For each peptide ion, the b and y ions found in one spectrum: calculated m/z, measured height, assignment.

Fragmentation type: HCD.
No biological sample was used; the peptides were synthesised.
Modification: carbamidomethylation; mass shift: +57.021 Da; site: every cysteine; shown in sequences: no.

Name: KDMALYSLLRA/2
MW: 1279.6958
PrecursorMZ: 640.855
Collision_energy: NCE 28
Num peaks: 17
244.129 402 b2
246.156 105 y2
359.240 92 y3
375.170 239 b3
446.207 243 b4
472.324 116 y4
559.291 220 b5
559.356 432 y5
596.331 219 b10^2
722.420 999 y6
809.386 30 b7
835.504 623 y7
906.541 470 y8
922.470 33 b8
1035.554 26 b9
1037.581 502 y9
1152.608 687 y10

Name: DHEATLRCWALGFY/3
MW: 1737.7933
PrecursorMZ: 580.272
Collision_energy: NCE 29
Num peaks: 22
182.081 729 y1
253.093 159 b2
329.150 145 y2
382.136 99 b3
386.171 29 y3
412.206 7 b7^2
453.173 41 b4
492.222 45 b8^2
499.255 13 y4
554.221 13 b5
585.261 245 b9^2
620.780 778 b10^2
667.305 10 b6
677.322 293 b11^2
705.833 999 b12^2
756.372 7 y6
779.367 130 b13^2
823.406 18 b7
983.436 21 b8
1169.516 13 b9
1240.553 37 b10
1410.658 46 b12

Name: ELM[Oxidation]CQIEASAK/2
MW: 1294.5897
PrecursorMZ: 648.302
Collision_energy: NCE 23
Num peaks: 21
147.113 107 y1
218.150 177 y2
243.134 76 b2
305.182 336 y3
376.219 391 y4
390.169 113 b3
453.721 64 y8^2
505.262 657 y5
527.239 999 y9^2
550.200 24 b4
583.781 106 y10^2
618.346 451 y6
678.259 40 b5
746.404 271 y7
791.343 38 b6
906.435 830 y8
920.385 21 b7
991.422 26 b8
1053.470 171 y9
1078.454 16 b9
1149.491 4 b10

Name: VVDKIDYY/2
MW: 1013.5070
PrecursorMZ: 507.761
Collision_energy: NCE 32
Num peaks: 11
182.081 999 y1
199.144 174 b2
314.171 51 b3
345.145 102 y2
417.224 40 b7^2
573.255 56 y4
670.377 110 b6
701.350 99 y5
816.377 507 y6
833.440 157 b7
915.446 256 y7

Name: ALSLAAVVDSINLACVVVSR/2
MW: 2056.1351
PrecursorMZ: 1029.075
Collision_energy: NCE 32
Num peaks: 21
175.119 165 y1
185.128 109 b2
262.151 143 y2
272.160 300 b3
361.219 134 y3
385.245 35 b4
456.282 95 b5
460.288 126 y4
527.319 209 b6
626.387 129 b7
719.387 163 y6
790.424 203 y7
903.508 130 y8
1017.551 441 y9
1130.635 194 y10
1217.667 544 y11
1332.694 730 y12
1431.762 999 y13
1530.831 404 y14
1601.868 322 y15
1672.905 153 y16

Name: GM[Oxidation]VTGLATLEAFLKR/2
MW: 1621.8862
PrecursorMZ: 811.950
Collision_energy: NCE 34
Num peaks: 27
175.119 252 y1
205.064 999 b2
303.214 81 y2
304.133 233 b3
405.180 166 b4
416.298 92 y3
438.769 9 y7^2
462.202 87 b5
489.293 28 y8^2
524.811 60 y9^2
563.366 111 y4
575.286 87 b6
609.864 93 y11^2
634.404 254 y5
646.323 42 b7
660.388 181 y12^2
709.922 97 y13^2
747.371 16 b8
763.446 267 y6
783.440 8 y14^2
876.530 245 y7
977.578 543 y8
1048.615 774 y9
1161.699 179 y10
1218.720 570 y11
1319.768 486 y12
1418.837 152 y13

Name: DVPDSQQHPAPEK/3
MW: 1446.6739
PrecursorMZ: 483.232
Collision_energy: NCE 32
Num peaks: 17
147.113 122 y1
187.108 999 y3^2
215.103 132 b2
271.153 48 y5^2
276.155 35 y2
339.682 7 y6^2
373.208 425 y3
444.245 69 y4
511.257 189 y9^2
541.298 377 y5
568.770 226 y10^2
617.297 435 y11^2
678.357 65 y6
806.416 36 y7
934.474 13 y8
1021.506 67 y9
1136.533 61 y10

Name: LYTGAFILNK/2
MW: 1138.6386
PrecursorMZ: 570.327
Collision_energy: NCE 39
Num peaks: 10
147.113 692 y1
261.156 999 y2
277.155 334 b2
374.240 757 y3
487.324 231 y4
634.392 123 y5
705.429 51 y6
762.451 146 y7
863.499 261 y8
1026.562 60 y9

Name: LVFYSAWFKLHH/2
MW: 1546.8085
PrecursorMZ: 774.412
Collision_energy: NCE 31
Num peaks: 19
156.077 999 y1
213.160 638 b2
293.136 153 y2
360.228 288 b3
406.220 133 y3
513.269 108 y8^2
534.315 179 y4
594.801 123 y9^2
668.335 451 y10^2
681.383 220 y5
717.870 68 y11^2
867.440 235 b7
867.462 235 y6
938.500 202 y7
1025.532 398 y8
1188.595 247 y9
1255.687 101 b10
1335.663 238 y10
1392.746 150 b11

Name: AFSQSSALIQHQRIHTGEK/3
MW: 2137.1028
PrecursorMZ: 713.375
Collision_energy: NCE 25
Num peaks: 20
147.113 15 y1
219.113 260 b2
306.145 89 b3
434.203 24 b4
484.767 15 y8^2
521.235 35 b5
553.297 22 y9^2
608.267 10 b6
617.326 41 y10^2
673.868 84 y11^2
679.305 15 b7
684.367 18 y6
730.410 86 y12^2
765.929 145 y13^2
809.445 307 y14^2
852.950 701 b15^2
852.961 701 y15^2
916.990 211 y16^2
960.506 999 y17^2
1233.645 9 y10

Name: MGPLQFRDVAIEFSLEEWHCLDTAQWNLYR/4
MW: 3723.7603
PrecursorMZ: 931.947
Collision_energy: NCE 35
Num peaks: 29
175.119 663 y1
286.122 185 b3
338.182 358 y2
451.266 289 y3
473.234 373 b8^2
522.768 284 b9^2
558.287 540 b10^2
565.309 480 y4
614.829 224 b11^2
679.350 282 b12^2
751.389 714 y5
788.870 447 y12^2
830.434 283 b7
879.447 426 y6
945.461 222 b8
946.431 248 y14^2
950.484 324 y7
1044.530 380 b9
1051.532 559 y8
1067.494 221 y16^2
1111.010 217 y17^2
1115.567 999 b10
1166.559 442 y9
1184.544 431 y18^2
1228.651 278 b11
1279.643 348 y10
1357.693 319 b12
1439.674 551 y11
1576.733 298 y12

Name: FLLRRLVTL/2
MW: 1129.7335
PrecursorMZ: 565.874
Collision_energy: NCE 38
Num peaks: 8
132.102 999 y1
261.160 253 b2
343.727 223 b5^2
379.256 73 y6^2
400.269 99 b6^2
435.798 312 y7^2
449.803 83 b7^2
492.340 52 y8^2

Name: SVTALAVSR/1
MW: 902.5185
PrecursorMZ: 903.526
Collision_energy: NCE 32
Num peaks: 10
175.119 999 y1
187.108 115 b2
262.151 207 y2
288.155 184 b3
359.193 635 b4
472.277 520 b5
543.314 813 b6
545.341 114 y5
616.378 117 y6
642.382 160 b7